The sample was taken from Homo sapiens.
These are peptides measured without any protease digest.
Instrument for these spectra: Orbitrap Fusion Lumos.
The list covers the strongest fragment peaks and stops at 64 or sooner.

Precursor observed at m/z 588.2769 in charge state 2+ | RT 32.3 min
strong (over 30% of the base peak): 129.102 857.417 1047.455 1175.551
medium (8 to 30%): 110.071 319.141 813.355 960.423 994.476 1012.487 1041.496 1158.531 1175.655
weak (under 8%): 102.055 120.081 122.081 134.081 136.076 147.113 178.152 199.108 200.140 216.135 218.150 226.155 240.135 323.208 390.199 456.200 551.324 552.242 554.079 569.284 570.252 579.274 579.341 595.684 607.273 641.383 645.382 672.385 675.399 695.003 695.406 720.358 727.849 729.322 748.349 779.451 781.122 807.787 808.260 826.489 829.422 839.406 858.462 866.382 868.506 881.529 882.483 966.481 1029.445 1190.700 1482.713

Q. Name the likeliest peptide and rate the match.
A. {"KSFEDIHHY": "99%"}

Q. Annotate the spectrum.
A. [(319.141, "y2"), (456.200, "y3"), (569.284, "y4"), (813.355, "y6"), (960.423, "y7"), (1047.455, "y8"), (216.135, "b2"), (607.273, "b5"), (720.358, "b6"), (857.417, "b7"), (994.476, "b8"), (1029.445, "y8-H2O"), (199.108, "b2-NH3"), (839.406, "b7-H2O"), (829.422, "a7"), (966.481, "a8"), (579.274, "precursor-H2O++"), (1175.551, "precursor"), (102.055, "E immonium"), (110.071, "H immonium"), (120.081, "F immonium"), (136.076, "Y immonium")]

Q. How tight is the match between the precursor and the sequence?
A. Theory gives m/z 588.2776; the error is then -1.3 ppm.

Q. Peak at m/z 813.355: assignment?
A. Identity of m/z 813.355: y6 - the last 6 residues (EDIHHY), charge 1+.